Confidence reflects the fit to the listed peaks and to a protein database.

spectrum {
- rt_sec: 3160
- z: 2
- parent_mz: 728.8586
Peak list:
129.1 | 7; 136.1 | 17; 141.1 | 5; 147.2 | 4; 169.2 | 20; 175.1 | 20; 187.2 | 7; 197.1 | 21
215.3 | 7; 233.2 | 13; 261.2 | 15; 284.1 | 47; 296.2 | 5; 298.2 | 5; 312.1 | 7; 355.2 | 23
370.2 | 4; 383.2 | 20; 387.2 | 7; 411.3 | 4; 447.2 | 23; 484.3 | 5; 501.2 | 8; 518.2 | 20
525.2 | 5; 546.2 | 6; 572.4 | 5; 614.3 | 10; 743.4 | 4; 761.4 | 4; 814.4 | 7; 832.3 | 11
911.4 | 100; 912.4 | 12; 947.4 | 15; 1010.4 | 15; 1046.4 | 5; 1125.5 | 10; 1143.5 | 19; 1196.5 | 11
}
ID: YPADVPAEINPDR - 0.99
Mods: none | Chemical formula: C64H97N17O22
Peak annotations: 175.1 (y1) | 387.2 (y3) | 501.2 (y4) | 614.3 (y5) | 743.4 (y6) | 814.4 (y7) | 911.4 (y8) | 1010.4 (y9) | 1125.5 (y10) | 1196.5 (y11) | 261.2 (b2) | 447.2 (b4) | 546.2 (b5) | 370.2 (y3-NH3) | 484.3 (y4-NH3) | 233.2 (a2) | 518.2 (a5) | 912.4 (y8 isotope)

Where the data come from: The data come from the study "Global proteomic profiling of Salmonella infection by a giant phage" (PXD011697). Sample organism: Salmonella phage SPN3US. The sample: material: cells; medium: M9CA medium with glucose. Digested with trypsin. The instrument used was Orbitrap Fusion Lumos. Fragment masses are of low resolution, good to about 0.5 m/z.